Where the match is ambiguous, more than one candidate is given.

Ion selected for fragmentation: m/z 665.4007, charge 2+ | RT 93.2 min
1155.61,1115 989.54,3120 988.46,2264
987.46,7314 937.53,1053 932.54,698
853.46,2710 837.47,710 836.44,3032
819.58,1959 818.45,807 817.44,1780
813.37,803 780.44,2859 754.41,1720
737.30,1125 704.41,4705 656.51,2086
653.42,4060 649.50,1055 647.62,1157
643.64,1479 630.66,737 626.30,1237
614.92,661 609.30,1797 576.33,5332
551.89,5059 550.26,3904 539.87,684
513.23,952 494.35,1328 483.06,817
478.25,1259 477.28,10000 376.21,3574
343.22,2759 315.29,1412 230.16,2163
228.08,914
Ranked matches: {"LNIGDLQVTK(tmt)": "99%"}
Modifications: a TMT 6/10/11-plex tag on K10
Precursor error: +0.1 ppm
Share of listed intensity explained: 58%
Protein: 26S proteasome non-ATPase regulatory subunit 13 (PSMD13, Q9UNM6)
Taxon: Homo sapiens
Measured neutral mass: 1328.787 Da
Ions assigned: 228.08 = b2, 376.21 = y1, 477.28 = y2, 478.25 = y2 13C, 513.23 = b5, 551.89 = y8^2, 576.33 = y3, 609.30 = b6-NH3, 626.30 = b6, 656.51 = p-H2O^2, 704.41 = y4, 737.30 = b7-NH3, 754.41 = b7, 817.44 = y5, 818.45 = y5 13C, 836.44 = b8-NH3, 837.47 = b8-NH3 13C, 853.46 = b8, 932.54 = y6, 937.53 = b9-NH3, 989.54 = y7

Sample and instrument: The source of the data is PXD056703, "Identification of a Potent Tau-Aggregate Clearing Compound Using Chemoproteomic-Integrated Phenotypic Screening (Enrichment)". Sample: Homo sapiens. Sample details: strain: SH-SY5Y; material: cell lysate; extract: streptavidin enrichment of probe-labelled proteins. Enzymatic digestion was performed using trypsin. Instrument: Orbitrap Fusion Lumos, CID. Fragment tolerance: 0.5 m/z.